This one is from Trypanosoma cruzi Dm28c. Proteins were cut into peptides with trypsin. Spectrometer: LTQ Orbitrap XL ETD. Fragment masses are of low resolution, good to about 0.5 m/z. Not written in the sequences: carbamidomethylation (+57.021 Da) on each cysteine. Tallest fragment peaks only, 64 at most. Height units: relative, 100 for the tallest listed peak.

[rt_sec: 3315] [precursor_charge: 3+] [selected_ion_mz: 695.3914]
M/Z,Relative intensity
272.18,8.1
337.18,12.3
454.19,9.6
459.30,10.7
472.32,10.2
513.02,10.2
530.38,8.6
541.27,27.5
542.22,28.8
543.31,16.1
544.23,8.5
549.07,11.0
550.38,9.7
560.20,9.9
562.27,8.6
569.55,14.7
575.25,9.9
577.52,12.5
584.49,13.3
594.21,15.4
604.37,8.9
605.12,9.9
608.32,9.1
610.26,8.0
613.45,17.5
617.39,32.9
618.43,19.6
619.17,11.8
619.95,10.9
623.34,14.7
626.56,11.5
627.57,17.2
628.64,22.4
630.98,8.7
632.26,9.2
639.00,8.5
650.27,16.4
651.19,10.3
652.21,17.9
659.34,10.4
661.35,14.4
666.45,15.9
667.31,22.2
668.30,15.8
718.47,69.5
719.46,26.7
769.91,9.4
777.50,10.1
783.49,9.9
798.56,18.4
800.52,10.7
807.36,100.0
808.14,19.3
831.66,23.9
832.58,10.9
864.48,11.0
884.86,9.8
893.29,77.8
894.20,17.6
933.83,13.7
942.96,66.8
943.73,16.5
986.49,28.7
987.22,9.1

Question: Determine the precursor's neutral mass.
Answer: The calculation (m/z − 1.00728) × 3 returns 2083.152 Da.

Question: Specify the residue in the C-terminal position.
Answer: Lysine (K).

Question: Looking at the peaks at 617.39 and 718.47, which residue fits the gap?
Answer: A residue mass of 101.05, that of threonine (T), matches the observed gap of 101.08.

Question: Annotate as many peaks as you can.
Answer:
y4 459.30
y5 530.38
y6 617.39
y7 718.47
y8 831.66
y11^2 594.21
y15^2 807.36
y16^2 864.48
y17^2 893.29
y18^2 942.96
b5 472.32
b8 783.49
b12^2 627.57
a3 272.18
y7+i 719.46
y8+i 832.58

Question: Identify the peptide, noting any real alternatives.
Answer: LSVGDPTLDKNLLTSAAQIK, 0.99

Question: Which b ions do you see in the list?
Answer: b5, b8 and b12.

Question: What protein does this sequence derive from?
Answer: Tyrosine aminotransferase (P33447), residues 38 to 57; number of other genes with the same peptide: 25.